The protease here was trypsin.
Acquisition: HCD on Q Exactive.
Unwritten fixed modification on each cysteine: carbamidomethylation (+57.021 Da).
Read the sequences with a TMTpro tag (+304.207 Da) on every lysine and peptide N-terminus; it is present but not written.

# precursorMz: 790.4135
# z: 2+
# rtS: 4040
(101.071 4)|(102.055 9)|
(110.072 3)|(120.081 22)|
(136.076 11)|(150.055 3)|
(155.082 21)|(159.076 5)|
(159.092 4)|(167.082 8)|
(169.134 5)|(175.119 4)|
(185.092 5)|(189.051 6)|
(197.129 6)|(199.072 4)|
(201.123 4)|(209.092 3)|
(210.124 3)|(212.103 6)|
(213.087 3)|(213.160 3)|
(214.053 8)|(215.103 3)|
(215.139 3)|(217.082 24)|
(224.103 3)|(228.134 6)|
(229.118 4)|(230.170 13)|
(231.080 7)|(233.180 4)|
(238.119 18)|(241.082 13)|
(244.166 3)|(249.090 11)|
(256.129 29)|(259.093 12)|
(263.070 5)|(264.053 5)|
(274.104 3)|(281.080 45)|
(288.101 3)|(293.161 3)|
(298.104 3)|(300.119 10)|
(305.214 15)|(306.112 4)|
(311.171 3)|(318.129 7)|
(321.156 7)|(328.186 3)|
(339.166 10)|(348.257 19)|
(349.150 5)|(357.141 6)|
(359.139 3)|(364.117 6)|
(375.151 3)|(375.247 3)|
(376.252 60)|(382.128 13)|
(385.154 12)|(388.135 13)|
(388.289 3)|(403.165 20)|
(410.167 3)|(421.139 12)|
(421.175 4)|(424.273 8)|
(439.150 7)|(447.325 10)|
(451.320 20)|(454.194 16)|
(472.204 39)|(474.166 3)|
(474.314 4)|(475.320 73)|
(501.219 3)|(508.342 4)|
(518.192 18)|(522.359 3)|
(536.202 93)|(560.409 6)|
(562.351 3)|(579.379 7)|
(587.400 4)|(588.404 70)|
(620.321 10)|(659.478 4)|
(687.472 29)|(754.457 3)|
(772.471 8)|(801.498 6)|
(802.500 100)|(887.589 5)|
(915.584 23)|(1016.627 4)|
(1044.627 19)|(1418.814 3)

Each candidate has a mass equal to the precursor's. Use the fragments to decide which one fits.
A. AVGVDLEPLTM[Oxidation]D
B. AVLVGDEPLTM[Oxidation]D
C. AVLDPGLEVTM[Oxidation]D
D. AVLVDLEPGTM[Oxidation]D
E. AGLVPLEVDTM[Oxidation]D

Option: D; peptide: AVLVDLEPGTM[Oxidation]D.

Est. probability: 99%
Identified fragments: {"y2": 281.08, "y3": 382.13, "y4": 439.15, "y5": 536.20, "b1": 376.25, "b2": 475.32, "b3": 588.40, "b4": 687.47, "b5": 802.50, "b6": 915.58, "b7": 1044.63, "y2-CH4SO": 217.08, "y2-H2O": 263.07, "y3-CH4SO": 318.13, "y3-H2O": 364.12, "y4-CH4SO": 375.15, "y4-H2O": 421.14, "y5-CH4SO": 472.20, "y5-H2O": 518.19, "a1": 348.26, "a2": 447.33, "a3": 560.41, "a4": 659.48, "a6": 887.59, "a7": 1016.63, "int(PG)": 155.08, "int(GT)": 159.08, "int(DL-CO)": 201.12, "int(VL)": 213.16, "int(VD)": 215.10, "int(DL)": 229.12, "int(TM[Oxidation]-H2O)": 231.08, "int(PGT-H2O)": 238.12, "int(TM[Oxidation])": 249.09, "int(PGT)": 256.13, "int(GTM[Oxidation]-H2O)": 288.10, "int(GTM[Oxidation])": 306.11, "int(LVD)": 328.19, "int(PGTM[Oxidation])": 403.17, "imm. E": 102.06, "tag ion": 305.21}